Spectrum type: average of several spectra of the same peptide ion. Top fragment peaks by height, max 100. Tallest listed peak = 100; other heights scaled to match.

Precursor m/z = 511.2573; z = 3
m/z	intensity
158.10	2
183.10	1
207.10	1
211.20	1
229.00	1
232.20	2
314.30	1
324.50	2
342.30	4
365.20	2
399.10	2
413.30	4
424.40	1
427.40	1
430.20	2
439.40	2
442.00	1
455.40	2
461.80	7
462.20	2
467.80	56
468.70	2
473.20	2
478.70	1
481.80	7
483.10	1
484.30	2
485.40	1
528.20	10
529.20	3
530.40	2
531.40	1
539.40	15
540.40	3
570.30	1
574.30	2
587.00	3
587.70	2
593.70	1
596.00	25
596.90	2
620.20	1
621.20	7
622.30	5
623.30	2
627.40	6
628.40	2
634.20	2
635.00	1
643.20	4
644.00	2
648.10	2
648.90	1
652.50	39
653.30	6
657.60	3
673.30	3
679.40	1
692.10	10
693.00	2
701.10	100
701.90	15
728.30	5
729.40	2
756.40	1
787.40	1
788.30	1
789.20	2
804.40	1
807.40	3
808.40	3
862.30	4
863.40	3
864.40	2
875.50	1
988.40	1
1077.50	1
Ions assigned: 413.30: y3, 528.20: y4, 627.40: y5, 728.30: y6, 481.80: y8^2+, 539.40: y9^2+, 596.00: y10^2+, 652.50: y11^2+, 701.10: y12^2+, 467.80: y12^3+, 342.30: b3, 587.00: y10-H2O^2+, 692.10: y12-H2O^2+, 529.20: y4 M+1, 628.40: y5 M+1, 729.40: y6 M+1
Possible identities:
1. MPLLDSFTVDHTR, 0.99
Formula: C67H106N18O21S; Calculated mass: 1530.7501 Da; Share of listed intensity explained: 67%; Protein: S-ribosylhomocysteine lyase (luxS, P45578); Residues: 1-13; Species: Escherichia coli; Order not shown by the fragments: S6-F7, H11-R13

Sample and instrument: Organism of origin: Escherichia coli. MS/MS fragmentation: CID. Fragment m/z values are accurate only to about 0.5.